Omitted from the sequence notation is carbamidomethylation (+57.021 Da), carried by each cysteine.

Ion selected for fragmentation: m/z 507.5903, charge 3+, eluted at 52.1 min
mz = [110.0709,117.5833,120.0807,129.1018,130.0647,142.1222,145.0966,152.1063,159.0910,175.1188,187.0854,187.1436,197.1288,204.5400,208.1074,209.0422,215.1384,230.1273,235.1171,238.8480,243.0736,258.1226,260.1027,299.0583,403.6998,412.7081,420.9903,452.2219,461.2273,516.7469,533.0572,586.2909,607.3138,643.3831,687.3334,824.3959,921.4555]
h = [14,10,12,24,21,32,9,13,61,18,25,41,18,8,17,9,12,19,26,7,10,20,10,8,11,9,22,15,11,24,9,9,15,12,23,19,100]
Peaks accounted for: 110.07 imm H, 120.08 imm F, 159.09 imm W, 175.12 y1, 187.14 a2, 197.13 b2-H2O, 215.14 b2, 230.13 int(AW-CO), 235.12 int(PH), 258.12 int(AW), 403.70 y6-H2O++, 412.71 y6++, 452.22 y7-H2O++, 461.23 y7++, 516.75 y8-NH3++, 586.29 y4, 687.33 y5, 824.40 y6, 921.46 y7
Putative peptide: LTAWQPHTFYTR
Confidence in the match: 0.99
Elemental formula: C72H101N19O18; Share of listed intensity explained: 64%; Cleavages seen: 6 of 11; Protein: Apolipoprotein N-acyltransferase (lnt, A0A0K2GCV3); Taxon: Nitrospira moscoviensis; Neutral mass: 1519.749 Da

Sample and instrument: The sample comes from Nitrospira moscoviensis. Sample conditions: run type: fraction series; strain: M-1; genome: NZ_CP011801.1; material: cells; medium: NOB mineral salts medium with nitrite; setting: membrane bioreactor, steady state; extract: soluble protein fraction, high pH reversed-phase fractionated; fraction: high pH fraction 7. Digest: trypsin. The mass spectrometer used for acquisition was Q Exactive.